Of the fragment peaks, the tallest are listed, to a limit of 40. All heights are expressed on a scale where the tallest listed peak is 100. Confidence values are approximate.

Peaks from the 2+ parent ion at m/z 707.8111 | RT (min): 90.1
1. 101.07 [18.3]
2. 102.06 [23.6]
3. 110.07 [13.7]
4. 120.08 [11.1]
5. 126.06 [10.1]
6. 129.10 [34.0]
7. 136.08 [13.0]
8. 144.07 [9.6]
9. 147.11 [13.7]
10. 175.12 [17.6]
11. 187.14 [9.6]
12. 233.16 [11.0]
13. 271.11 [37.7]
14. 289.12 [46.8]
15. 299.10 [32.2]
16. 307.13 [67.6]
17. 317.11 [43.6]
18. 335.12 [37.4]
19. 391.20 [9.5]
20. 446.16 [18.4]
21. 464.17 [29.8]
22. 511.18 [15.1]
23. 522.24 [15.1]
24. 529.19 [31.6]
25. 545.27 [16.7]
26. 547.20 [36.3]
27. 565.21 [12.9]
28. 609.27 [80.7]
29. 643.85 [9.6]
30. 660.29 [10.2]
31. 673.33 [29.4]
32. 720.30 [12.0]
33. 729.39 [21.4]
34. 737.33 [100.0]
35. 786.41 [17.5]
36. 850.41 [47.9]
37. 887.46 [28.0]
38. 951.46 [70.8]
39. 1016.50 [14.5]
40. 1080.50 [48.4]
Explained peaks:
- 101.07: imm Q
- 102.06: imm E
- 136.08: imm Y
- 144.07: a1
- 175.12: y1
- 307.13: a2
- 317.11: b2-H2O
- 335.12: b2
- 446.16: b3-H2O
- 464.17: b3
- 522.24: y4
- 545.27: y5-CH4SO
- 547.20: b4-H2O
- 565.21: b4
- 609.27: y5
- 660.29: b5-H2O
- 673.33: y6-CH4SO
- 720.30: y6-NH3
- 737.33: y6
- 786.41: y7-CH4SO
- 850.41: y7
- 887.46: y8-CH4SO
- 951.46: y8
- 1016.50: y9-CH4SO
- 1080.50: y9
Top hit: [Acetyl]-EYETLQSEM[Oxidation]AR
Conf.: 0.75
Precursor neutral mass: 1413.608 Da

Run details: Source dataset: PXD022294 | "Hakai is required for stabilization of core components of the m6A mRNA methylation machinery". Species of origin: Drosophila melanogaster. Digested with trypsin. The mass spectrometer used was Q Exactive Plus, with HCD as the fragmentation method.